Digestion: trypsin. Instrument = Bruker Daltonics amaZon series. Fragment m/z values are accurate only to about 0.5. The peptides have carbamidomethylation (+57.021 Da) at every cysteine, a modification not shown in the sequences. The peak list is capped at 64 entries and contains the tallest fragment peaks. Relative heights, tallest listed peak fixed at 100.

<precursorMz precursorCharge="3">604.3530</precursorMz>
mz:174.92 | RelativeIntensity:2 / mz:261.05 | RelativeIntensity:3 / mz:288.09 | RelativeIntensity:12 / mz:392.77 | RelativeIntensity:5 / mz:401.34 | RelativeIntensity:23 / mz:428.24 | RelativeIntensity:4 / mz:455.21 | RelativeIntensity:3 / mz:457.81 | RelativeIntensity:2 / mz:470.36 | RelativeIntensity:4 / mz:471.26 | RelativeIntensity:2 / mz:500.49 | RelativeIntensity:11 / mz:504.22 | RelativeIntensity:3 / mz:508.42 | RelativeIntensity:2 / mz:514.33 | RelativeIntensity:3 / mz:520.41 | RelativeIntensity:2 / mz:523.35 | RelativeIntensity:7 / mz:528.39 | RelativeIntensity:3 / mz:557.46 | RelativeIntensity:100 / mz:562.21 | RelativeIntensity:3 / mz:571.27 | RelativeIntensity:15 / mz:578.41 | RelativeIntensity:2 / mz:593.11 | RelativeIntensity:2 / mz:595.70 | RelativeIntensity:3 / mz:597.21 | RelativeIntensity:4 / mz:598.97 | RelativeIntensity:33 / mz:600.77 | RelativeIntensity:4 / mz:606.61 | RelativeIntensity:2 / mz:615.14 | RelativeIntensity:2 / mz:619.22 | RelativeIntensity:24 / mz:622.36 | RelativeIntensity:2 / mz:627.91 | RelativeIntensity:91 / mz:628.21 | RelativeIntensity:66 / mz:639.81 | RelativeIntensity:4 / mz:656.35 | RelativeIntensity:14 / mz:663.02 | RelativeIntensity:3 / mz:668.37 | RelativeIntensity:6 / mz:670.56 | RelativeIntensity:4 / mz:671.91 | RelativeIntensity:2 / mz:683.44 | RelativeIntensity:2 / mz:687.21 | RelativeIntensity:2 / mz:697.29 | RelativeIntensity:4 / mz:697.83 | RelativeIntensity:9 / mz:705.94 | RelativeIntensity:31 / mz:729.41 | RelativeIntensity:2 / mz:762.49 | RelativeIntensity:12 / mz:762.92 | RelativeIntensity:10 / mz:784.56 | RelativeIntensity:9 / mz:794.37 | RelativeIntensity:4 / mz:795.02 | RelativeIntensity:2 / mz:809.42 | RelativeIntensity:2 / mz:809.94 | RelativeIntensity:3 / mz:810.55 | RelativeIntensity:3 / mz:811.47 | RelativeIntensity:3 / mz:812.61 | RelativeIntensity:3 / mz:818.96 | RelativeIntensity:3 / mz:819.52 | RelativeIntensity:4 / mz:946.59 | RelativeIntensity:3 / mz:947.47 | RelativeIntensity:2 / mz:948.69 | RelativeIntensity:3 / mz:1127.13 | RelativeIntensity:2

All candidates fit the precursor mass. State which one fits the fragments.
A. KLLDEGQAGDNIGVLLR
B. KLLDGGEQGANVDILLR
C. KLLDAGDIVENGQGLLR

The answer is A.

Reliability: secure
Fragment assignments: 288.09 is y2, 401.34 is y3, 428.24 is b8++, 470.36 is b4, 500.49 is y4, 557.46 is y5, 571.27 is b11++, 578.41 is y11++, 619.22 is b12-H2O++ or b12-NH3++, 627.91 is b12++, 656.35 is b6 or b13++, 670.56 is y6, 705.94 is b14++, 762.49 is b15++, 784.56 is y7 or b7, 818.96 is b16++